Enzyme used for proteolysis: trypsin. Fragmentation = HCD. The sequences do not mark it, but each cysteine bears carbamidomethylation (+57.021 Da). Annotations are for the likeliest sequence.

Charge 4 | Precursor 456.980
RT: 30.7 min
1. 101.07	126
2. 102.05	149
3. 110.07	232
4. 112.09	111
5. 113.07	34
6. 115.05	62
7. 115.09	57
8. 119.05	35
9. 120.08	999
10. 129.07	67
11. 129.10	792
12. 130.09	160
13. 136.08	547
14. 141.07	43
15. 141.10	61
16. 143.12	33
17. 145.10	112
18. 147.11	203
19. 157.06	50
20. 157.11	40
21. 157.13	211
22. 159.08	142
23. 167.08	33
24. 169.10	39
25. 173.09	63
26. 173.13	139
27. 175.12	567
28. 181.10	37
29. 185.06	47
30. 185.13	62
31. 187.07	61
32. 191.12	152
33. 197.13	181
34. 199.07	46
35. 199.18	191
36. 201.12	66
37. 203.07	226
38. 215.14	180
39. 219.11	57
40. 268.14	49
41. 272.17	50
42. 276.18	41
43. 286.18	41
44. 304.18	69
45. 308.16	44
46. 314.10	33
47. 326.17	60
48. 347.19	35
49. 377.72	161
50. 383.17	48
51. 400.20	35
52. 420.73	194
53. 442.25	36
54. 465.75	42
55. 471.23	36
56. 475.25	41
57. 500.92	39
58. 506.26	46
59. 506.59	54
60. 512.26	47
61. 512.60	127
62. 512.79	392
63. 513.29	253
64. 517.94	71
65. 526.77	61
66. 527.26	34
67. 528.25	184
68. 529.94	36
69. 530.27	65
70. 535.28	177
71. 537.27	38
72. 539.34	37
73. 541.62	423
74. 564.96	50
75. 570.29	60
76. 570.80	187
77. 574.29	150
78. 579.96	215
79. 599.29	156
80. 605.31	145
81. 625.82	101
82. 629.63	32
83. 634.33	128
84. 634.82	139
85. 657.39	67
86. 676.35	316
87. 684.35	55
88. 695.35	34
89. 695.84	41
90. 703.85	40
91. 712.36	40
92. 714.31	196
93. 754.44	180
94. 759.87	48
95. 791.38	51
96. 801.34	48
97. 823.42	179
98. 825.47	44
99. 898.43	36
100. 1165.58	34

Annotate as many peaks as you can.
101.07 = imm(Q), 112.09 = imm(R-NH3), 120.08 = imm(F), 136.08 = imm(Y), 157.11 = y1-H2O, 175.12 = y1, 185.06 = b2-H2O, 203.07 = b2, 347.19 = y5++, 420.73 = y6++, 442.25 = y3-NH3, 475.25 = y11+++, 512.79 = y8++, 517.94 = y12+++, 528.25 = int(QRQD), 541.62 = y13+++, 570.29 = y9++, 579.96 = y14+++, 605.31 = y4-NH3, 625.82 = y10-NH3++, 634.33 = y10++, 676.35 = y5-NH3, 801.34 = b7, 823.42 = y6-NH3

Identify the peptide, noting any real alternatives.
SN[Deamidated]AQRQDIAFAYQRR
Est. probability: 85%
Also possible: other (confidence 15%)

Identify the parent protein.
Annexin A2 (ANXA2, P07355), residues 64 to 78.